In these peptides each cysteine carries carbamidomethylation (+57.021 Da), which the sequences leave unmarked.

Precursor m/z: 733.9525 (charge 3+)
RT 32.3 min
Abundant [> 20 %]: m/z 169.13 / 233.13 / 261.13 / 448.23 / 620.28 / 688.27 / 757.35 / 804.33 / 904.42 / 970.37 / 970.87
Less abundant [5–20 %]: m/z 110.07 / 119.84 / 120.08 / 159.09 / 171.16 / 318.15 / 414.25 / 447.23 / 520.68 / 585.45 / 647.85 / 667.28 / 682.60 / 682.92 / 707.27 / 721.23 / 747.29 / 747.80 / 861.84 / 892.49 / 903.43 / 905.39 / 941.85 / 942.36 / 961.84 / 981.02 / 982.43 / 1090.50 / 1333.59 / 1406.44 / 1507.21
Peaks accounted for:
  448.23 y3
  620.28 y5
  757.35 y6
  904.42 y7
  1090.50 y8
  1333.59 y10
  667.28 y10^2
  747.29 y11^2
  804.33 y12^2
  861.84 y13^2
  941.85 y14^2
  970.37 y15^2
  261.13 b2
  318.15 b3
  961.84 y15-NH3^2
  233.13 a2
  110.07 immonium H
  120.08 immonium F
  159.09 immonium W
  747.80 y11^2 isotope
  942.36 y14^2 isotope
  970.87 y15^2 isotope
Candidates:
- M[+15.9949]IGCDNCNEWFHGDCIR	very high, 99%
Theoretical neutral mass: 2198.8391 Da
Explained intensity: 72%
Cleavages seen: 11 of 16
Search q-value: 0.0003
Source protein: CXXC-type zinc finger protein 1 (CXXC1, Q9P0U4)
Neutral mass: 2198.836 Da
Residues whose order the peaks leave open: M1-I2, N8-E9, G13-D14, C15-R17

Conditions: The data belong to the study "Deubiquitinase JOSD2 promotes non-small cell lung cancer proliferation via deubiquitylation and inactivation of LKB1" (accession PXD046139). The origin of the sample is Homo sapiens. The proteins had been digested by trypsin. Fragmentation: HCD; instrument: Q Exactive Plus.